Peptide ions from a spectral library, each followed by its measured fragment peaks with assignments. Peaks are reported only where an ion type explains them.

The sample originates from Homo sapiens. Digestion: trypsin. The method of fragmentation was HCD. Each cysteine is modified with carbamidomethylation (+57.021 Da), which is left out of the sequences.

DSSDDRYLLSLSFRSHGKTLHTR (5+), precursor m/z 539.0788
120.081 <133> [immonium F]
136.076 <157> [immonium Y]
175.071 <867> [a2]
185.055 <67> [b2-H2O]
203.066 <308> [b2]
272.086 <71> [b3-H2O]
406.740 <85> [y7^2+]
413.224 <221> [y3]
476.260 <260> [y12^3+]
513.955 <288> [y13^3+]
526.307 <166> [y4]
542.966 <1000> [y14^3+]
580.660 <737> [y15^3+]
627.356 <459> [y5]
670.368 <72> [y11^2+]
713.885 <496> [y12^2+]
770.424 <232> [y13^2+]
813.943 <398> [y14^2+]
814.445 <467> [y14^2+ iso1]
839.308 <138> [b7]
952.402 <71> [b8]
Reliability: secure

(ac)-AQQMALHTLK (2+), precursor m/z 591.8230
110.072 <277> [immonium H]
114.056 <492> [b1]
129.103 <306> [y1-H2O]
130.087 <208> [y1-NH3]
147.113 <394> [y1]
214.120 <94> [a2]
239.116 <293> [internal-HT]
242.114 <843> [b2]
257.126 <372> [internal-QQ]
260.199 <153> [y2]
353.147 <104> [b3-NH3]
361.247 <378> [y3]
370.174 <542> [b3]
423.236 <159> [internal-ALHT]
462.263 <106> [y8-H2O^2+]
462.756 <223> [y8-NH3^2+]
480.296 <190> [y4-H2O]
498.306 <610> [y4]
501.214 <283> [b4]
526.291 <479> [y9-H2O^2+]
526.787 <593> [y9-NH3^2+]
572.252 <229> [b5]
582.816 <127> [p-H2O^2+]
583.309 <121> [p-NH3^2+]
611.391 <380> [y5]
664.416 <102> [y6-H2O]
682.427 <922> [y6]
813.468 <1000> [y7]
924.501 <457> [y8-NH3]
941.531 <562> [y8]
1052.561 <192> [y9-NH3]
Reliability: secure